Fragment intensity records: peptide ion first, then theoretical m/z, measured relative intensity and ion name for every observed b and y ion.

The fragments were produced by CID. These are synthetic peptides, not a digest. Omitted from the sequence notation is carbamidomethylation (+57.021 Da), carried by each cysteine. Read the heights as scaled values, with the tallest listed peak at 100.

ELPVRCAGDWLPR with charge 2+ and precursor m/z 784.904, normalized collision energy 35
243.134 1 b2
272.172 3 y2
340.187 1 b3
372.195 1 y6 2+
378.197 1 b6 2+
385.256 1 y3
439.255 1 b4
442.226 1 b8 2+
499.740 1 b9 2+
565.780 1 y9 2+
571.335 61 y4
592.779 1 b10 2+
595.356 3 b5
615.314 1 y10 2+
649.322 1 b11 2+
663.840 6 y11 2+
686.362 2 y5
720.382 100 y12 2+
743.383 4 y6
755.387 1 b6
814.421 2 y7
826.424 1 b7
883.445 1 b8
974.451 4 y8
998.472 54 b9
1130.552 1 y9
1184.552 2 b10
1229.621 1 y10
1297.636 6 b11
1326.674 1 y11
1394.688 1 b12
1439.758 1 y12

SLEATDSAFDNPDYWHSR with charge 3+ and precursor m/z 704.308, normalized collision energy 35
200.109 1 y3 2+
201.123 2 b2
262.151 1 y2
293.148 1 y4 2+
330.166 7 b3
374.680 1 y5 2+
399.210 2 y3
401.203 6 b4
432.193 1 y6 2+
480.720 4 y7 2+
502.251 4 b5
537.741 4 y8 2+
585.289 2 y4
595.255 9 y9 2+
617.278 3 b6
668.789 14 y10 2+
704.307 1 y11 2+
704.310 1 b7
747.823 23 y12 2+
748.353 23 y5
775.347 2 b8
805.337 38 y13 2+
855.861 64 y14 2+
863.379 1 y6
891.379 70 y15 2+
922.415 1 b9
955.901 100 y16 2+
960.432 3 y7
968.903 1 b17 2+
1037.442 1 b10
1074.475 1 y8
1151.485 1 b11
1189.502 1 y9
1336.571 1 y10
1363.565 1 b13
1407.608 1 y11
1494.640 1 y12
1609.667 1 y13

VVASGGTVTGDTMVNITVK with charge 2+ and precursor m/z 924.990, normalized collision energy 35
270.181 1 b3
347.229 10 y3
357.213 2 b4
414.235 2 b5
460.313 5 y4
471.256 2 b6
539.284 1 y10 2+
572.304 6 b7
574.356 16 y5
639.342 1 y12 2+
671.372 15 b8
673.424 10 y6
689.866 1 y13 2+
718.377 1 y14 2+
746.887 3 y15 2+
772.420 9 b9
790.403 12 y16 2+
804.465 9 y7
825.922 27 y17 2+
829.441 4 b10
875.456 3 y18 2+
905.512 10 y8
944.468 3 b11
1020.539 10 y9
1045.516 5 b12
1077.561 52 y10
1176.557 4 b13
1178.609 100 y11
1275.625 8 b14
1277.677 23 y12
1378.725 7 y13
1389.668 5 b15
1435.746 8 y14
1492.768 8 y15
1502.752 18 b16
1603.800 2 b17
1650.837 2 y17
1702.868 5 b18

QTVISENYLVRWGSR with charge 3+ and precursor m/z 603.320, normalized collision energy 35
175.119 1 y1
230.114 2 b2
253.130 1 y4 2+
262.151 1 y2
319.172 1 y3
329.182 1 b3
331.180 3 y5 2+
380.714 3 y6 2+
437.256 2 y7 2+
442.266 1 b4
505.252 2 y4
518.788 2 y8 2+
529.298 4 b5
575.809 6 y9 2+
640.331 16 y10 2+
652.354 1 b11 2+
658.341 1 b6
661.353 1 y5
683.847 100 y11 2+
740.389 33 y12 2+
745.394 1 b12 2+
772.384 1 b7
789.923 25 y13 2+
817.420 1 b14 2+
840.447 4 y14 2+
873.505 1 y7
935.447 1 b8
1036.569 1 y8
1048.531 1 b9
1147.599 1 b10

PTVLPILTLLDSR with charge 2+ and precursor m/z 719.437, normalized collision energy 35
262.151 3 y2
298.176 11 b3
352.701 1 y6 2+
377.178 2 y3
409.243 1 y7 2+
411.260 14 b4
490.262 2 y4
508.313 1 b5
514.311 11 y9 2+
570.853 3 y10 2+
603.346 2 y5
621.397 3 b6
670.911 1 y12 2+
704.394 7 y6
734.481 3 b7
817.478 4 y7
930.562 4 y8
1027.615 100 y9
1061.697 1 b10
1140.699 10 y10
1176.724 9 b11
1239.767 8 y11
1263.756 1 b12

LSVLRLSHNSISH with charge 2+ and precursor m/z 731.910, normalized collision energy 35
243.109 24 y2
300.192 3 b3
356.193 4 y3
391.183 1 y7 2+
413.276 4 b4
443.225 12 y4
453.780 4 b8 2+
510.801 14 b9 2+
554.317 40 b10 2+
557.268 27 y5
569.377 17 b5
582.318 11 y10 2+
610.859 16 b11 2+
631.852 11 y11 2+
654.375 66 b12 2+
675.368 17 y12 2+
682.461 21 b6
694.327 23 y6
769.493 19 b7
781.359 16 y7
894.443 11 y8
906.552 39 b8
1020.595 27 b9
1050.544 8 y9
1107.627 13 b10
1163.628 3 y10
1220.711 100 b11
1262.696 1 y11
1307.743 56 b12
1349.728 1 y12

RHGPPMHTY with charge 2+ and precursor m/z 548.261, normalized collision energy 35
182.081 4 y1
224.624 1 b4 2+
276.118 1 y4 2+
283.129 19 y2
294.167 24 b2
324.644 1 y5 2+
338.671 1 b6 2+
351.189 10 b3
401.681 1 y7 2+
407.200 59 b7 2+
420.188 10 y3
448.242 4 b4
457.724 100 b8 2+
470.211 4 y8 2+
648.281 9 y5
676.335 43 b6
745.334 11 y6
802.355 19 y7
813.394 32 b7
914.441 1 b8
939.414 4 y8

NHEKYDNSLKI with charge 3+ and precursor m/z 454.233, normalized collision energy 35
132.102 12 y1
187.144 1 y3 2+
191.079 1 b3 2+
230.660 2 y4 2+
252.109 58 b2
255.127 2 b4 2+
260.197 19 y2
287.682 3 y5 2+
336.659 12 b5 2+
345.195 4 y6 2+
373.281 14 y3
381.152 20 b3
394.172 69 b6 2+
426.727 19 y7 2+
460.313 13 y4
490.774 14 y8 2+
494.710 7 b8 2+
509.247 11 b4
551.252 34 b9 2+
555.295 100 y9 2+
574.356 44 y5
615.299 77 b10 2+
672.310 5 b5
689.383 14 y6
787.337 7 b6
852.446 8 y7
901.380 1 b7
980.541 1 y8
988.412 3 b8
1101.496 16 b9